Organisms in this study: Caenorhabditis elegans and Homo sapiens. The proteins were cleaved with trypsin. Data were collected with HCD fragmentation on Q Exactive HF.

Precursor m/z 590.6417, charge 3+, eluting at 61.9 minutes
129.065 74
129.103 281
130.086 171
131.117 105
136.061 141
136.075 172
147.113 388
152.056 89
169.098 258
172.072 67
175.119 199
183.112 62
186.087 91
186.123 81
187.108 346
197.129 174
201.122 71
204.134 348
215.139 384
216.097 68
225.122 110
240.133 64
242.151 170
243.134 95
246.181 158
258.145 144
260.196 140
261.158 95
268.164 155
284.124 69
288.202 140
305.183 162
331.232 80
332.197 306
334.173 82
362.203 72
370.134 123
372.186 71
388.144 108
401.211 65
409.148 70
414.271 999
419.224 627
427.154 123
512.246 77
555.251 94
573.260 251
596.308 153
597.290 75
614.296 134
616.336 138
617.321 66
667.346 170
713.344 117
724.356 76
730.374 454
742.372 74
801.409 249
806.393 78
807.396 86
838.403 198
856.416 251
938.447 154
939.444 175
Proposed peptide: EIAK[+58.0055]NAGNLANSDPAVK (prob. 70%)
Observed mass: 1768.903 Da
Assignments:
y1: 147.113
y2: 246.181
y4: 414.271
y6: 616.336
y7: 730.374
y8: 801.409
y8 2+: 401.211
b2: 243.134
b7: 742.372
b8: 856.416
y1-H2O: 129.103
y1-NH3: 130.086
y7-NH3: 713.344
b2-H2O: 225.122
b5-H2O: 596.308
b5-NH3: 597.290
b6-H2O: 667.346
b6-H2O 2+: 334.173
b7-H2O: 724.356
b8-H2O: 838.403
a2: 215.139
int. AG: 129.065
int. PA: 169.098
int. GN: 172.072
int. NA: 186.087
int. AK[+58.0055]: 258.145
int. PAV: 268.164
int. DPA: 284.124
int. AK[+58.0055]N: 372.186
int. ANSD: 388.144